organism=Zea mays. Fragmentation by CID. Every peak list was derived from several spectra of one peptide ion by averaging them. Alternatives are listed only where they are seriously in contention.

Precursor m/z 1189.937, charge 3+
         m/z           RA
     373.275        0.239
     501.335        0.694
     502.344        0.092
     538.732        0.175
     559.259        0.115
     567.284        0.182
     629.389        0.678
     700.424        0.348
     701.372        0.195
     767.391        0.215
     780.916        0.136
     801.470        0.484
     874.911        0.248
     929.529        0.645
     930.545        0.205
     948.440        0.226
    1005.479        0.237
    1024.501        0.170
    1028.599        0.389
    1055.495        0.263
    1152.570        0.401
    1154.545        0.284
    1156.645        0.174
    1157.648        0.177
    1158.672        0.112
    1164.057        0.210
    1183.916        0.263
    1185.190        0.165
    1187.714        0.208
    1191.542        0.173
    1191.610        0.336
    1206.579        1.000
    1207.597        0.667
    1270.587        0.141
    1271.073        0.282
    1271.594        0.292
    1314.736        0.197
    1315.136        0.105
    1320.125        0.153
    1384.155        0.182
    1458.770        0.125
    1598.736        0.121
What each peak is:
m/z 373.275: y(3)
m/z 501.335: y(4)
m/z 629.389: y(5)
m/z 700.424: y(6)
m/z 801.470: y(7)
m/z 929.529: y(8)
m/z 1028.599: y(9)
m/z 1156.645: y(10)
m/z 1314.736: y(12)
m/z 701.372: y(13)^2+
m/z 1458.770: y(14)
m/z 567.284: b(6)
m/z 767.391: b(8)
m/z 1024.501: b(10)
m/z 1152.570: b(12)
m/z 948.440: b(19)^2+
m/z 1055.495: b(21)^2+
m/z 1206.579: b(25)^2+
m/z 1270.587: b(26)^2+
m/z 1320.125: b(27)^2+
m/z 1384.155: b(28)^2+
m/z 874.911: b(18)-H2O^2+
m/z 1154.545: b(24)-NH3^2+
m/z 1183.916: prec-H2O^3+
m/z 502.344: y(4) iso1
m/z 930.545: y(8) iso1
m/z 1157.648: y(10) iso1
m/z 1271.073: b(26)^2+ iso1
m/z 1271.594: b(26)^2+ iso2
Call: HSGATISIQEGAPGEMTVEITGSASQVQTAQQLIK
Conf.: 0.90
Modified residues: none
Formula: C150H251N43O55S
Calculated mass: 3566.7886 Da
Matched intensity: 76%
Backbone bonds with an ion: 16 of 34